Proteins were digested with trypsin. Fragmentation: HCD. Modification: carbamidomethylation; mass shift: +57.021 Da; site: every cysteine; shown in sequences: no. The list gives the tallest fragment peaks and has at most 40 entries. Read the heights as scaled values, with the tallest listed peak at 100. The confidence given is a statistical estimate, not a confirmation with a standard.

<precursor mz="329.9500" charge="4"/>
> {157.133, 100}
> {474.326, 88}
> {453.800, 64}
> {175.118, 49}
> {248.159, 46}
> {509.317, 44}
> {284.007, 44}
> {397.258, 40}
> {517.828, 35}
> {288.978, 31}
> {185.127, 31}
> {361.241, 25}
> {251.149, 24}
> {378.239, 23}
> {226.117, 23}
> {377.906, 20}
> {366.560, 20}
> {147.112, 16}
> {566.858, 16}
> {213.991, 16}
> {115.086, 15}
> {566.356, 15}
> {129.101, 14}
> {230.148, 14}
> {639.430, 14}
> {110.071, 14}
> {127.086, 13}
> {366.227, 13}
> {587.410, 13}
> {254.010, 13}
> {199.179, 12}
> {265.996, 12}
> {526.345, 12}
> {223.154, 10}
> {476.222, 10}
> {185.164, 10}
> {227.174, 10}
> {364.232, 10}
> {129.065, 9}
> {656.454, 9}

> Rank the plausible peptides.
AGGPQLHLVIRR 0.99

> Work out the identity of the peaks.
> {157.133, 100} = none
> {474.326, 88} = none
> {453.800, 64} = y7²⁺
> {175.118, 49} = y1
> {248.159, 46} = none
> {509.317, 44} = y8-NH3²⁺
> {284.007, 44} = none
> {397.258, 40} = y6²⁺
> {517.828, 35} = y8²⁺
> {288.978, 31} = none
> {185.127, 31} = none
> {361.241, 25} = none
> {251.149, 24} = none
> {378.239, 23} = y9³⁺ iso1
> {226.117, 23} = none
> {377.906, 20} = y9³⁺
> {366.560, 20} = none
> {147.112, 16} = none
> {566.858, 16} = y9²⁺ iso1
> {213.991, 16} = none
> {115.086, 15} = none
> {566.356, 15} = y9²⁺
> {129.101, 14} = none
> {230.148, 14} = none
> {639.430, 14} = y5-NH3
> {110.071, 14} = H immonium
> {127.086, 13} = none
> {366.227, 13} = none
> {587.410, 13} = none
> {254.010, 13} = none
> {199.179, 12} = none
> {265.996, 12} = none
> {526.345, 12} = y4-NH3
> {223.154, 10} = none
> {476.222, 10} = none
> {185.164, 10} = none
> {227.174, 10} = none
> {364.232, 10} = LHL internal
> {129.065, 9} = b2
> {656.454, 9} = y5